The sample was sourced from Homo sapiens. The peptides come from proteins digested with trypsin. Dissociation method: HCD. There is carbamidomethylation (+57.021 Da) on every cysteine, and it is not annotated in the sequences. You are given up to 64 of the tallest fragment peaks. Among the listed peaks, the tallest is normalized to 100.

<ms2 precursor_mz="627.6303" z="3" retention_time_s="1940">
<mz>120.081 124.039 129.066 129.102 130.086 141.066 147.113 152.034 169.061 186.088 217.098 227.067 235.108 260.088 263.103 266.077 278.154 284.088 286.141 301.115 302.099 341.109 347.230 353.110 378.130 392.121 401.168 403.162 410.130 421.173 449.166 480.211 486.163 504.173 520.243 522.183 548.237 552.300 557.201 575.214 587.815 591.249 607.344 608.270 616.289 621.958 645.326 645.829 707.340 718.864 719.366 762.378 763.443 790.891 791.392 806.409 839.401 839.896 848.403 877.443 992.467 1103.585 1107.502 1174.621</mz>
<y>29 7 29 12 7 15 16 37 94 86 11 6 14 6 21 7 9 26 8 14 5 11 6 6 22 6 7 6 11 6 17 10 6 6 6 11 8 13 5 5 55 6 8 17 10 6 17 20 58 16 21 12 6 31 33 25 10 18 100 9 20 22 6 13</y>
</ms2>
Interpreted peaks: 120.081 immonium F; 129.102 y1-H2O; 130.086 y1-NH3; 147.113 y1; 169.061 b2-NH3; 186.088 b2; 217.098 SF-H2O internal; 235.108 SF internal; 260.088 N[Deamidated]GS internal; 263.103 FD internal; 284.088 b3-NH3; 301.115 b3; 341.109 b4-NH3; 347.230 y3; 421.173 SFDA internal; 552.300 y9++; 575.214 b6-NH3; 587.815 y10++; 607.344 y5; 621.958 p-NH3+++; 645.326 y11++; 645.829 y11++ isotope; 718.864 y12++; 719.366 y12++ isotope; 762.378 y13++; 763.443 y6; 790.891 y14++; 791.392 y14++ isotope; 839.401 y15-H2O++; 839.896 y15-NH3++; 848.403 y15++; 1103.585 y9; 1174.621 y10
Proposed peptide: GQN[Deamidated]GSFDAPNERPYSLK
Est. probability: 99%
PTMs: deamidation on N3
Molecular formula: C81H121N23O29
Calculated monoisotopic mass: 1879.8701 Da
Bond coverage: 11 of 16
Source protein: CD83 antigen (CD83, Q01151)
Location: 77-93
Organism: Homo sapiens
Neutral mass: 1879.869 Da
Order taken from the database: G1-Q2, P9-E11, P13-Y14, S15-L16